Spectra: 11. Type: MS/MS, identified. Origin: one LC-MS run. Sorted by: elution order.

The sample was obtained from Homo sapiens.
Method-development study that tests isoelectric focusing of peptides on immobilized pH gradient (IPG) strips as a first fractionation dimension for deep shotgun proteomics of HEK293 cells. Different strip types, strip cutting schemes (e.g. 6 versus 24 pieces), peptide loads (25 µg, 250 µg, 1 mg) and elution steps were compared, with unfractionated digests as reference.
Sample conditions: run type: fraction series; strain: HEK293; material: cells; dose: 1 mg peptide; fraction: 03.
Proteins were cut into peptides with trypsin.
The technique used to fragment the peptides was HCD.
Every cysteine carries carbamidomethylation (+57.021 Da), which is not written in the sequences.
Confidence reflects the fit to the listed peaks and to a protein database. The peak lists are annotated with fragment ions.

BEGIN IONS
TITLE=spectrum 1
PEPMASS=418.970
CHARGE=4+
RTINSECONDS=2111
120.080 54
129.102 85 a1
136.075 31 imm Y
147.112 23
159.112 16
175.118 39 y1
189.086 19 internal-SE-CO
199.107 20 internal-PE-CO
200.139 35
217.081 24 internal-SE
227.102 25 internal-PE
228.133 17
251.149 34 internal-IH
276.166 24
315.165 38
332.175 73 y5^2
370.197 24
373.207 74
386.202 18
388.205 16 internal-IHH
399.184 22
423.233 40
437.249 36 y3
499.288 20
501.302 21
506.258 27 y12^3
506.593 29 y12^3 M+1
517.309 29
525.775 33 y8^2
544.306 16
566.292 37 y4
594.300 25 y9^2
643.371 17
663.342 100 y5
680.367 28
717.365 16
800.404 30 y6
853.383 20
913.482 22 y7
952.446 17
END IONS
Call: [Carbamyl]-LSEIHHLHPEYVR
Probability correct: 90%
Modified residues: carbamylation on the N-terminus; Intensity explained: 55%; From protein: Zinc finger CCCH-type antiviral protein 1 (ZC3HAV1, Q7Z2W4); Measured neutral mass: 1671.851 Da; Residues the ladder does not order: S2-I4, Y11-V12

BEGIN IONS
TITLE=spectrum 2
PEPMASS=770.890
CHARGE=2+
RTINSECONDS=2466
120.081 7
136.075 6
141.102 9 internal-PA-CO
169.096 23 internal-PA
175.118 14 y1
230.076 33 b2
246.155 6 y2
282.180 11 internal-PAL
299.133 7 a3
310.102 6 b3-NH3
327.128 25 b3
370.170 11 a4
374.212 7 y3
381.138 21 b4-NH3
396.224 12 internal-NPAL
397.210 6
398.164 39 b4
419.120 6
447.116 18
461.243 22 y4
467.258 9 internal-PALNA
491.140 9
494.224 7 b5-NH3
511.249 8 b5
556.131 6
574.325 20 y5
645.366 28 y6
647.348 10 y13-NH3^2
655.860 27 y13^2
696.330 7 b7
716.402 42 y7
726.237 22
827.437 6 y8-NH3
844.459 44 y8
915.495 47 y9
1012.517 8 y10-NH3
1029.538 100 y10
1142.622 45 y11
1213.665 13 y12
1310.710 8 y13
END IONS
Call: DNPALNAQAALSQAR isolated at M+1
Probability correct: 90%
Modified residues: none; Intensity explained: 89%; From protein: Protein ZNRD2 (ZNRD2, O60232); Measured neutral mass: 1539.765 Da (M+1 peak); Residues the ladder does not order: D1-N2

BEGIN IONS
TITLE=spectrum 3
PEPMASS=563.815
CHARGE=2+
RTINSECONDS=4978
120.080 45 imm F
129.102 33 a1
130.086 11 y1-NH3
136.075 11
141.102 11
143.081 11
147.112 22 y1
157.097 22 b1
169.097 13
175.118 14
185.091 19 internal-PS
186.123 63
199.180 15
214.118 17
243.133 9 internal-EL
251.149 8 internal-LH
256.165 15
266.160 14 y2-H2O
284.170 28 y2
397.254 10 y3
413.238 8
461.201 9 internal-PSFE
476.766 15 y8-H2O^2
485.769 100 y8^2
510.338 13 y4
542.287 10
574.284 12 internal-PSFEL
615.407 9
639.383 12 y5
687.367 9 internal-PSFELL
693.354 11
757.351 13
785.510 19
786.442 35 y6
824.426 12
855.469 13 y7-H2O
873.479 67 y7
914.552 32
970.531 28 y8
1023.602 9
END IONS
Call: [Carbamyl]-LPSFELLHK
Probability correct: 99%
Modified residues: carbamylation on the N-terminus; Intensity explained: 65%; From protein: DNA damage-binding protein 1 (DDB1, Q16531); Measured neutral mass: 1125.615 Da; Residues the ladder does not order: none

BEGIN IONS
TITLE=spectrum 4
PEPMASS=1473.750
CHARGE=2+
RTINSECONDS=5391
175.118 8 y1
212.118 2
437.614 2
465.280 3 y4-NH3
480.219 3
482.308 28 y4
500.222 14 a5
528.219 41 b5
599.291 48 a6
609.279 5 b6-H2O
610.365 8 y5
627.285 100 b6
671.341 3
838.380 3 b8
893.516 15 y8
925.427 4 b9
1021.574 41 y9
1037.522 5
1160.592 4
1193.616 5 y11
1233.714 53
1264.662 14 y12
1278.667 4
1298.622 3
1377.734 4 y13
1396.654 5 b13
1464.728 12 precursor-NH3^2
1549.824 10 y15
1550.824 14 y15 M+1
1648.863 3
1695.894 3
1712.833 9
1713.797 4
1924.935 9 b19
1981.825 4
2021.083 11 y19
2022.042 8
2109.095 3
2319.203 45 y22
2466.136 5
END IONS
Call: FGGEHVPNSPFQVTALAGDQPSVQPPLR isolated at M+1
Probability correct: 90%
Modified residues: none; Intensity explained: 79%; From protein: Filamin-A (FLNA, P21333); Measured neutral mass: 2945.485 Da (M+1 peak); Residues the ladder does not order: F1-H5, P7-N8, P10-V13, T14-A15, G18-D19, P21-V23, P25-L27

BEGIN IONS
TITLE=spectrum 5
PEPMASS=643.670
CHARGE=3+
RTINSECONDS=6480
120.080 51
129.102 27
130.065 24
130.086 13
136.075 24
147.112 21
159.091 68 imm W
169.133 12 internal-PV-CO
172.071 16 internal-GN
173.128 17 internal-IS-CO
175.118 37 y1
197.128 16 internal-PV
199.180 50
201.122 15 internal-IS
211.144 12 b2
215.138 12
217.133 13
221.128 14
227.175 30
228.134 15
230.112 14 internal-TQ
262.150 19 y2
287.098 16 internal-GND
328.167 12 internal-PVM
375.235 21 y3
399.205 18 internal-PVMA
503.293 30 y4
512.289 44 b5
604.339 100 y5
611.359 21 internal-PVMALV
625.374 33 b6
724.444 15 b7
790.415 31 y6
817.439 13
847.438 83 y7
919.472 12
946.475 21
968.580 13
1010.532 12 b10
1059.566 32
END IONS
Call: IPVMALVGNDAGWTQISR isolated at M+1
Probability correct: 90%
Modified residues: none; Intensity explained: 63%; From protein: 2-hydroxyacyl-CoA lyase 2 (ILVBL, A1L0T0); Measured neutral mass: 1927.988 Da (M+1 peak); Residues the ladder does not order: I1-P2, V3-A5, G8-D10

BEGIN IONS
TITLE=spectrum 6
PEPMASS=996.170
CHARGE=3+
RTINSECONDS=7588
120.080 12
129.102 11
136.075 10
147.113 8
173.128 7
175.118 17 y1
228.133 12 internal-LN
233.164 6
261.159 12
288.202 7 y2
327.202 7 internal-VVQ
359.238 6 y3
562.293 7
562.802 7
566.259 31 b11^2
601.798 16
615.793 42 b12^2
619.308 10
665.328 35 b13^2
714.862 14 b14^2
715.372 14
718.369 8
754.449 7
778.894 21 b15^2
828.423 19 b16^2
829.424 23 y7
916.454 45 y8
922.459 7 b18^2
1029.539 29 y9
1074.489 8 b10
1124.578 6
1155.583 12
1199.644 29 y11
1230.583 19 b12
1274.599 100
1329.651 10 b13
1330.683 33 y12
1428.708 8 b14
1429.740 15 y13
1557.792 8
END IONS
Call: HVDAHATLNDGVVVQVMGLLSNNNQALR isolated at M+1
Probability correct: 90%
Modified residues: none; Intensity explained: 63%; From protein: Ras GTPase-activating protein-binding protein 1 (G3BP1, Q13283); Measured neutral mass: 2985.488 Da (M+1 peak); Residues the ladder does not order: H1-D10, N22-Q25

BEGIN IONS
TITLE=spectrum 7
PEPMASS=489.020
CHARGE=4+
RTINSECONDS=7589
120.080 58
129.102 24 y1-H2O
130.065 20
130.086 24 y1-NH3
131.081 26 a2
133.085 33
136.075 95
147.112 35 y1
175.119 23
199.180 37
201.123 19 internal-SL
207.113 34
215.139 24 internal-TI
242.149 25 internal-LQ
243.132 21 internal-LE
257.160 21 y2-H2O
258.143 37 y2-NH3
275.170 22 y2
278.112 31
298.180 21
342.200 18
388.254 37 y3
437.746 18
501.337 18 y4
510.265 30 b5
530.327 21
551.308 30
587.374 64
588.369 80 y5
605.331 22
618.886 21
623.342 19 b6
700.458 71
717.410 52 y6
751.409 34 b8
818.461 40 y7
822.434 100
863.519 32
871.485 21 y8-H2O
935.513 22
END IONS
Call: SALHTIAGALEATESLLQK
Probability correct: 99%
Modified residues: none; Intensity explained: 44%; From protein: FIGNL1-interacting regulator of recombination and mitosis (FIRRM, Q9NSG2); Measured neutral mass: 1952.051 Da; Residues the ladder does not order: S1-T5, A7-G8, A9-A12

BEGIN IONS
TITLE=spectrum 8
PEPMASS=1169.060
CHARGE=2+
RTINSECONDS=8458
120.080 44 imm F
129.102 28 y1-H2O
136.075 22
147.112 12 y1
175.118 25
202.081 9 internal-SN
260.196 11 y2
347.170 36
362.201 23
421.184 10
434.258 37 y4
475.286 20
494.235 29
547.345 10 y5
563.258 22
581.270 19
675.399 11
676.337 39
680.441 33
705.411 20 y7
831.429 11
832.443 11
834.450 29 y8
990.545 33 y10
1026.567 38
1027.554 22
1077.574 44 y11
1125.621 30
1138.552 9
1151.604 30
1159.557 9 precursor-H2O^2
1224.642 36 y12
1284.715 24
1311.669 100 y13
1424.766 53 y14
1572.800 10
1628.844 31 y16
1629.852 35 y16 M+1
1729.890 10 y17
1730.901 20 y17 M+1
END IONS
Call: SSSNSGSTGFISFSGVESALSSLK isolated at M+1
Probability correct: 85%
Next best: something unlisted, 15%
Modified residues: none; Intensity explained: 55%; From protein: E3 SUMO-protein ligase NSE2 (NSMCE2, Q96MF7); Measured neutral mass: 2336.105 Da (M+1 peak); Residues the ladder does not order: S1-S7, G9-F10, G15-V16, S18-A19

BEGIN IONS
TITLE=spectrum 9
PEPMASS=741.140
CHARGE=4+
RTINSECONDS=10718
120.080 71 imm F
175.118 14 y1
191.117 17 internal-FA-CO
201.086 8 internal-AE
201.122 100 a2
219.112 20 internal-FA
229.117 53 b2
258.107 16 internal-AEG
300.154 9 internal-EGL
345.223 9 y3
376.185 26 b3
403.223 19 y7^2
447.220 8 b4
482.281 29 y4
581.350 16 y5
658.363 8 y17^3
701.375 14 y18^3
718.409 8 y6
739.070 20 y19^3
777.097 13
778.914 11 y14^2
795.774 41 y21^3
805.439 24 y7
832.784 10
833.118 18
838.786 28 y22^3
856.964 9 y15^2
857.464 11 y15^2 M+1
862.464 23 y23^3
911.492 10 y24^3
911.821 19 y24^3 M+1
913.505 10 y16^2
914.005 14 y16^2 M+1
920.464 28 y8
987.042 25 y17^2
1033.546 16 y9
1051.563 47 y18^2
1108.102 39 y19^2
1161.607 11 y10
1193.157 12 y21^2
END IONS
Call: DLFAEGLLEFLRPAVQQLDSHVHAVR isolated at M+1
Probability correct: 90%
Modified residues: none; Intensity explained: 95%; From protein: SNARE-associated protein Snapin (SNAPIN, O95295); Measured neutral mass: 2960.531 Da (M+1 peak); Residues the ladder does not order: D1-L2, G6-L7, P13-Q16, A24-V25

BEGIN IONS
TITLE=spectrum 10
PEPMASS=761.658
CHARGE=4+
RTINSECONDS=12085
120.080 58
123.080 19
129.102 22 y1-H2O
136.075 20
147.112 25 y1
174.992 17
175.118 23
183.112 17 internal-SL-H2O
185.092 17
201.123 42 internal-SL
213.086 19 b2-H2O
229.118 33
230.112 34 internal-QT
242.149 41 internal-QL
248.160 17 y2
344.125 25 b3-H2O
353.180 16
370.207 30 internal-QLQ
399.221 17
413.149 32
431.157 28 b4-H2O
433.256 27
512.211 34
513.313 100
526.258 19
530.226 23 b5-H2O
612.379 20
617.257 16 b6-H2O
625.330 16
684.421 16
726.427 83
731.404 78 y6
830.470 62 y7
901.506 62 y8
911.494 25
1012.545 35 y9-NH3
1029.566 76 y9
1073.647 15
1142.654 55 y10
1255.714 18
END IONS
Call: ETMSVSLNQTVTQLQQLLQAVNQQLTK
Probability correct: 90%
Modified residues: none; Intensity explained: 53%; From protein: Kinectin (KTN1, Q86UP2); Measured neutral mass: 3042.603 Da; Residues the ladder does not order: E1-L17, N22-L25

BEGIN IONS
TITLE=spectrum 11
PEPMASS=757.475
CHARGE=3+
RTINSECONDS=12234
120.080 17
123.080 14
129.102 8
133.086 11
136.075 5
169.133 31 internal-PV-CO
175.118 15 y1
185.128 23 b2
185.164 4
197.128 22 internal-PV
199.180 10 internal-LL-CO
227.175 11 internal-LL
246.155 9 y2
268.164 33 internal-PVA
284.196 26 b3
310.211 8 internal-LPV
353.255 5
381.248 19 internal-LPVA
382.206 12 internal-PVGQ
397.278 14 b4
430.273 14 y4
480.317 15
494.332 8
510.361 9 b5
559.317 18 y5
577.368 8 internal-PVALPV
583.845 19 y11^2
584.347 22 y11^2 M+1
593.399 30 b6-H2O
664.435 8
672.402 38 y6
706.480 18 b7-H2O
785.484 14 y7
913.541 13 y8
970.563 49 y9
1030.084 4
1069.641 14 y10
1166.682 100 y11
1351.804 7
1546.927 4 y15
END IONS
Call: LAVLLTLPVALPVGQLLELAAR
Probability correct: 99%
Modified residues: none; Intensity explained: 85%; From protein: Metal transporter CNNM3 (CNNM3, Q8NE01); Measured neutral mass: 2269.403 Da; Residues the ladder does not order: L1-A2, T6-L7, P8-L11, L19-A20